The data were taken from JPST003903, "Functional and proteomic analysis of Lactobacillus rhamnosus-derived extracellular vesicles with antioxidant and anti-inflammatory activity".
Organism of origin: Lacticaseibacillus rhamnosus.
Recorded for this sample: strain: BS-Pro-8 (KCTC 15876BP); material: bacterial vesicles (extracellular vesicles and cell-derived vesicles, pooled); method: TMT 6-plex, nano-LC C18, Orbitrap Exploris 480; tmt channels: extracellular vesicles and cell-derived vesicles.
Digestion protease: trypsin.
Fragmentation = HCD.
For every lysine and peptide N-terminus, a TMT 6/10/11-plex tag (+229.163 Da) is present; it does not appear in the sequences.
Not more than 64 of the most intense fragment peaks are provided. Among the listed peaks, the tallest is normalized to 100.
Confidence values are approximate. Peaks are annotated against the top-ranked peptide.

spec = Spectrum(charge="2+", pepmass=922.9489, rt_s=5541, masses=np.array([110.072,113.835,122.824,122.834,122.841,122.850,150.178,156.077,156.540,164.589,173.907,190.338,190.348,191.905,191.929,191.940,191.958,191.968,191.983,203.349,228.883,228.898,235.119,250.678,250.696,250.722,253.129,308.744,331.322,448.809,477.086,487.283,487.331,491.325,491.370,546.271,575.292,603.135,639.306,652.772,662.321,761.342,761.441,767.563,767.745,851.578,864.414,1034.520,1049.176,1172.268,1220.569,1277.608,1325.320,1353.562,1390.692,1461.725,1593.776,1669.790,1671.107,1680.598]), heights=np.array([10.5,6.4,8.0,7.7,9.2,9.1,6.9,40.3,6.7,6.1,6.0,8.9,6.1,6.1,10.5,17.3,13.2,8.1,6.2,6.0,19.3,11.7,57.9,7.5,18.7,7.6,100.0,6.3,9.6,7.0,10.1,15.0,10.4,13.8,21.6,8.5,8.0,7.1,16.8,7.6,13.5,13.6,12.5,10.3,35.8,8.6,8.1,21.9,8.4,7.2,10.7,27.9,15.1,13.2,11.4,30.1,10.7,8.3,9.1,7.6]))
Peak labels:
* 156.077 = y1
* 253.129 = y2
* 575.292 = b3
* 662.321 = b4
* 864.414 = b6
* 1034.520 = b8
* 1277.608 = b11
* 1390.692 = b12
* 1461.725 = b13
* 235.119 = y2-H2O
* 110.072 = Imm-H
Peptide candidates:
- ESESTTGIGEGIAMPH	0.99
Mods: only the fixed ones
Chemical formula: C74[13C]4H126N19[15N]O29S
Monoisotopic mass: 1843.8825 Da
Error: +0.4 ppm
Residues the ladder does not order: E1-E3, G7-I8, G9-G11